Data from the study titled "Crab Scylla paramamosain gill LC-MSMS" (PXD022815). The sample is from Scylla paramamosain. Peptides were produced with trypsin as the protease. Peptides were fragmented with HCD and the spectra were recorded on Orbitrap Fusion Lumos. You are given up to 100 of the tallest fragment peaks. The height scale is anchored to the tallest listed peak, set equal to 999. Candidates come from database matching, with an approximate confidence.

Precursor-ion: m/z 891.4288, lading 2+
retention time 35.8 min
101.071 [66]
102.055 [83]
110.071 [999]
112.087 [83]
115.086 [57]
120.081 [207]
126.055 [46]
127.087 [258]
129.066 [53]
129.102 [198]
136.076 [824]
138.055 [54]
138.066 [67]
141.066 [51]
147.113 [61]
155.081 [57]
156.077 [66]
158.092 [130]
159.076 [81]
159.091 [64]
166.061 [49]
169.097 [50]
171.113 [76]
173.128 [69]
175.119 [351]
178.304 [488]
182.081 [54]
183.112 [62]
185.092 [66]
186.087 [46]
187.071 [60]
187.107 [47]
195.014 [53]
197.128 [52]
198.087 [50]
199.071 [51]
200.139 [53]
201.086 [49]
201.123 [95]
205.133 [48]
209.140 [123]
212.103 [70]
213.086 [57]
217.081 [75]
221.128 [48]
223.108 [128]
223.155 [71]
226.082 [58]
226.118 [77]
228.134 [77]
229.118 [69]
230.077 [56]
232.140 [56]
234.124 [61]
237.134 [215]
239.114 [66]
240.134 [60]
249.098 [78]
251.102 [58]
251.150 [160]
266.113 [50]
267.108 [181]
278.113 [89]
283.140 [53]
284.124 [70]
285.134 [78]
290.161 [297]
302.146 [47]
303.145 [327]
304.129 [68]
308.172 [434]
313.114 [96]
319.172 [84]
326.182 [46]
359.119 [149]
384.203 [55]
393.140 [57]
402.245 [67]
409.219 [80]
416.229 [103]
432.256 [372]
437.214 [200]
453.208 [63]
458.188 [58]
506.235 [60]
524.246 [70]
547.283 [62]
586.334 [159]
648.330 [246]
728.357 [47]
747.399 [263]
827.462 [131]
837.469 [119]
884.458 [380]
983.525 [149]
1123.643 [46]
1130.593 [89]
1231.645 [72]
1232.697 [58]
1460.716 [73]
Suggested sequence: ASYNDTFVHVTDLSGR
Probability: 0.99
Monoisotopic mass: 1780.8380 Da
Precursor mass error: +2.8 ppm
Intensity explained: 40%
Backbone bonds with an ion: 13 of 15
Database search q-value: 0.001
Taxon: Scylla paramamosain
Measured neutral mass: 1780.843 Da
Order taken from the database: A1-S2, N4-D5
Ions assigned: 175.119 is y1 +R, 232.140 is y2 +G, 319.172 is y3 +S, 432.256 is y4 +L, 547.283 is y5 +D, 648.330 is y6 +T, 747.399 is y7 +V, 884.458 is y8 +H, 983.525 is y9 +V, 1130.593 is y10 +F, 1231.645 is y11 +T, 1460.716 is y13 +ND, 159.076 is b2 +AS, 158.092 is y1-NH3, 302.146 is y3-NH3, 141.066 is b2-H2O, 304.129 is b3-H2O, 384.203 is internal FVH, 393.140 is internal YND, 453.208 is internal HVTD, 110.071 is imm(H), 112.087 is imm(R-NH3), 120.081 is imm(F), 136.076 is imm(Y)